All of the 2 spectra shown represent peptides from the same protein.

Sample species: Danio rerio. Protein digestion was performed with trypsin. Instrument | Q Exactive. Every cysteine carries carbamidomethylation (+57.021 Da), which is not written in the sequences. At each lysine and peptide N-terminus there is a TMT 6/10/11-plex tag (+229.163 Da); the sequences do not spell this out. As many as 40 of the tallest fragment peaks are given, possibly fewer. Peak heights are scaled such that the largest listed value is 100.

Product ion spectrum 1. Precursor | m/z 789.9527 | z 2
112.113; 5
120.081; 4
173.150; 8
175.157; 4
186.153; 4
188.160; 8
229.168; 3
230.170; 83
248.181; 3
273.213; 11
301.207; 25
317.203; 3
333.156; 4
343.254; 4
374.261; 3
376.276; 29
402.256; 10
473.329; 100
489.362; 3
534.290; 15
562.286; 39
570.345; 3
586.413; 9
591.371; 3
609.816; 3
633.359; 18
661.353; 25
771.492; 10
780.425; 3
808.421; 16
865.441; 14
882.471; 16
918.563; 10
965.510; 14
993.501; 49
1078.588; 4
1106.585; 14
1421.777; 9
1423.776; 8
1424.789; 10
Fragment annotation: y1+ +K at 376.28; y2+ +P at 473.33; y3+ +L at 586.41; y5+ +GQ at 771.49; y6+ +F at 918.56; b1+ +A at 301.21; b2+ +T at 402.26; b3+ +C at 562.29; b4+ +V at 661.35; b5+ +F at 808.42; b6+ +G at 865.44; b7+ +Q at 993.50; b8+ +L at 1106.59; a1+ at 273.21; a2+ at 374.26; a3+ at 534.29; a4+ at 633.36; a5+ at 780.43; a7+ at 965.51; a8+ at 1078.59; int FGQ at 333.16; Imm-F at 120.08; intact tag at 230.17
Call: ATCVFGQLPK (prob. 99%)

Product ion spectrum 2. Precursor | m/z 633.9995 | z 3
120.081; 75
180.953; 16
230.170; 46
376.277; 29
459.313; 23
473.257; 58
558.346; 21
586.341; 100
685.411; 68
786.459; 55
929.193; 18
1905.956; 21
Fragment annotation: y1+ +K at 376.28; b2+ +EN at 473.26; b3+ +L at 586.34; b4+ +V at 685.41; b5+ +T at 786.46; y2-CH4SO+ at 459.31; a3+ at 558.35; Imm-F at 120.08; intact tag at 230.17
Call: ENLVTFEEWM(+15.99)K (prob. 98%)

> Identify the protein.
Glutathione S-transferase (gstp1.2, Q9DDU5).

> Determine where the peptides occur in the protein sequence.
ENLVTFEEWMK (31-41), ATCVFGQLPK (46-55).

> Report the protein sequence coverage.
Coverage = 21/208 residues = 10%.